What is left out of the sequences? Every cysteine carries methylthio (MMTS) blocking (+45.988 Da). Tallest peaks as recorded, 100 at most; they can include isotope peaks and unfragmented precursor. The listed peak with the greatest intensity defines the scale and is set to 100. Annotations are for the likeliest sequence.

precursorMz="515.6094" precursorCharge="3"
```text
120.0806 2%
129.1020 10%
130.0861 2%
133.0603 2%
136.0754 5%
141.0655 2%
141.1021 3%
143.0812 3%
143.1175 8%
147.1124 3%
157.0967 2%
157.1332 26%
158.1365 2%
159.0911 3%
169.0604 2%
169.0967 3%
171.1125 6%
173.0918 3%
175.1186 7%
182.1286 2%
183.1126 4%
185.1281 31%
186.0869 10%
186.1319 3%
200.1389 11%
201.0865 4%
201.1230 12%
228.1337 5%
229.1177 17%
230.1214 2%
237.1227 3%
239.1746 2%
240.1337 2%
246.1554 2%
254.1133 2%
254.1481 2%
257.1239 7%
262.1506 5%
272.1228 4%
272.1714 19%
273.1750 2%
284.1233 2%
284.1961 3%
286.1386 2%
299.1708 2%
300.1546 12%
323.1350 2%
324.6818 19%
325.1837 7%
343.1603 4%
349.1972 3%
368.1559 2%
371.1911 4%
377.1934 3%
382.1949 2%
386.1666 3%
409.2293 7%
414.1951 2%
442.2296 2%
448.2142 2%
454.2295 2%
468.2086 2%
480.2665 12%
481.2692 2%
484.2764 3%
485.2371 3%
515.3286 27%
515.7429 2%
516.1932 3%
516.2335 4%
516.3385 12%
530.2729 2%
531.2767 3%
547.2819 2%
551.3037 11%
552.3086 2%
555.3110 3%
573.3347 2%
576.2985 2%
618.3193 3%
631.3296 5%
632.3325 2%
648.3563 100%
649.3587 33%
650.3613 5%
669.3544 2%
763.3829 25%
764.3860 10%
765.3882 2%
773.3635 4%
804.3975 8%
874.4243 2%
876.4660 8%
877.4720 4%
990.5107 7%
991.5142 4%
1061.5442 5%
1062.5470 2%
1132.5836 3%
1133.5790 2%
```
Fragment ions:
141.1021	internal-PA-CO
143.0812	internal-AA
143.1175	internal-AV-CO
157.1332	a2
158.1365	a2 iso1
169.0967	internal-PA
171.1125	internal-AV
173.0918	internal-EA-CO
175.1186	y1
185.1281	b2
186.0869	internal-AN
186.1319	b2 iso1
200.1389	internal-NI-CO
201.0865	internal-EA
201.1230	internal-VE-CO
228.1337	internal-NI
229.1177	internal-VE
230.1214	internal-VE iso1
240.1337	internal-PAA
254.1133	internal-EAA-H2O
257.1239	internal-AAN
272.1228	internal-EAA
272.1714	y2
273.1750	y2 iso1
284.1233	internal-DPA
284.1961	b3
299.1708	internal-ANI
300.1546	internal-AVE
324.6818	y6^2
325.1837	y6^2 iso1
343.1603	internal-NID
371.1911	internal-AVEA
377.1934	internal-PAAH
382.1949	y7^2
386.1666	internal-EAAN
409.2293	y3
414.1951	internal-ANID
480.2665	y4
481.2692	y4 iso1
484.2764	b5
531.2767	y10^2
551.3037	y5
552.3086	y5 iso1
555.3110	b6
631.3296	y6-NH3
632.3325	y6-NH3 iso1
648.3563	y6
649.3587	y6 iso1
650.3613	y6 iso2
669.3544	b7
763.3829	y7
764.3860	y7 iso1
765.3882	y7 iso2
876.4660	y8
877.4720	y8 iso1
990.5107	y9
991.5142	y9 iso1
1061.5442	y10
1062.5470	y10 iso1
1132.5836	y11
1133.5790	y11 iso1
Leading candidate: LAVEAANIDPAAHPR, high
PTMs: none
Elemental formula: C67H109N21O21
Mass error: -2.8 ppm
Cleavages seen: 13 of 14
From protein: SH3 domain-containing protein (AXG93_909s1190, A0A176VEG8)
Residues: 192-206
Measured neutral mass: 1543.806 Da

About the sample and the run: Organism(s): Marchantia polymorpha. Protein cleavage by trypsin. Instrument: Orbitrap Exploris 480; fragmentation: HCD.